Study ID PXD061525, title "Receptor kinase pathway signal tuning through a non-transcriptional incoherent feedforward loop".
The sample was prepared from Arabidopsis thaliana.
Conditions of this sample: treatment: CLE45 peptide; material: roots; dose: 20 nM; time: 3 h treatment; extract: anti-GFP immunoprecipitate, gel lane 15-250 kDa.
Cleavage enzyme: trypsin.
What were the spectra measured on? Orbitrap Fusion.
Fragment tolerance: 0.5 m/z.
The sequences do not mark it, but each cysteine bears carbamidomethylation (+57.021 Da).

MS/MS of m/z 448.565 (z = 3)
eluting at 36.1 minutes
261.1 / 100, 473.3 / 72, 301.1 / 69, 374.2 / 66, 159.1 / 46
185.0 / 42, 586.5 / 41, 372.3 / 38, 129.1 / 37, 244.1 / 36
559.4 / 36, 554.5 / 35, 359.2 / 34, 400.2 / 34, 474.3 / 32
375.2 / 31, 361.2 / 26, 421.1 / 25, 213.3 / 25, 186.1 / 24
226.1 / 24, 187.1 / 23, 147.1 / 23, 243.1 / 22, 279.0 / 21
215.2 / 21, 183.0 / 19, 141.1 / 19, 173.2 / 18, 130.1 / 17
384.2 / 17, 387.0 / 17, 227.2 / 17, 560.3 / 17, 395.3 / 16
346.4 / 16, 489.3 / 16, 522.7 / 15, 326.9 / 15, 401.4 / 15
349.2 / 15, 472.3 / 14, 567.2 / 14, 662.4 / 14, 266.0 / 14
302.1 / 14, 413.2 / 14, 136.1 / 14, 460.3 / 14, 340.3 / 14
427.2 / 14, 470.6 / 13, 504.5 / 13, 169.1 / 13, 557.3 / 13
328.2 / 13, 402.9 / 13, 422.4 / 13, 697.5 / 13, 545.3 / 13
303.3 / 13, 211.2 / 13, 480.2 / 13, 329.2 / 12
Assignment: DANVDDQIVLNK [0.99]
Mods: none; Bonds covered: 7 of 11; Measured neutral mass: 1342.673 Da; Order not shown by the fragments: D1-N3, D5-Q7
Interpreted peaks: 129.1 y(1)-H2O | 147.1 y(1) | 159.1 a(2) | 169.1 b(2)-H2O | 261.1 y(2) | 301.1 b(3) | 374.2 y(3) | 400.2 b(4) | 473.3 y(4) | 474.3 y(4) isotope | 586.5 y(5)